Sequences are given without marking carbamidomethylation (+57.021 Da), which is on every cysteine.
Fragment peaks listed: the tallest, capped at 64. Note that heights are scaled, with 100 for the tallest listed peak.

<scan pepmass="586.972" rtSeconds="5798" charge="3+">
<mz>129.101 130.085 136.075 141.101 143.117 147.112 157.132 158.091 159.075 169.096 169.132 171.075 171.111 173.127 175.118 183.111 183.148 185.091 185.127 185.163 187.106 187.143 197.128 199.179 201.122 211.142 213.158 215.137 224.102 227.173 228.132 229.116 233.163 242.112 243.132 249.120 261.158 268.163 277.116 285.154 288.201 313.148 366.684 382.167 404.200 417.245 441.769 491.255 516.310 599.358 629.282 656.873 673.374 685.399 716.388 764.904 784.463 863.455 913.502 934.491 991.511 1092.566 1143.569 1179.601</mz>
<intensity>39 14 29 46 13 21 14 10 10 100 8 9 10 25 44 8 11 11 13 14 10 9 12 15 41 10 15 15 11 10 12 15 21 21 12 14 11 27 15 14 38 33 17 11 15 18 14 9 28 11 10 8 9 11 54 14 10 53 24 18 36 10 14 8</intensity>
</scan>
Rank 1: [+26.0157]-AAVPSGASTGAFEAVELR
Confidence in the match: 80%
Precursor neutral mass: 1757.894 Da
Ions assigned: 141.101 [a2], 143.117 [int AV-28], 158.091 [y1-17], 159.075 [int AS], 169.096 [b2], 169.132 [int VP-28], 171.111 [int AV], 175.118 [y1], 185.091 [int PS], 197.128 [int VP], 201.122 [int VE-28], 215.137 [int EL-28], 224.102 [int PSG-18], 229.116 [int VE], 242.112 [int PSG], 243.132 [int EL], 249.120 [int FE-28], 268.163 [b3], 277.116 [int FE], 288.201 [y2], 313.148 [int PSGA], 417.245 [y3], 491.255 [b6-18], 516.310 [y4], 716.388 [y6], 863.455 [y7], 934.491 [y8], 991.511 [y9], 1092.566 [y10], 1179.601 [y11]

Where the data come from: Protein cleavage by trypsin. Precursors were fragmented using HCD; instrument: Q Exactive Plus.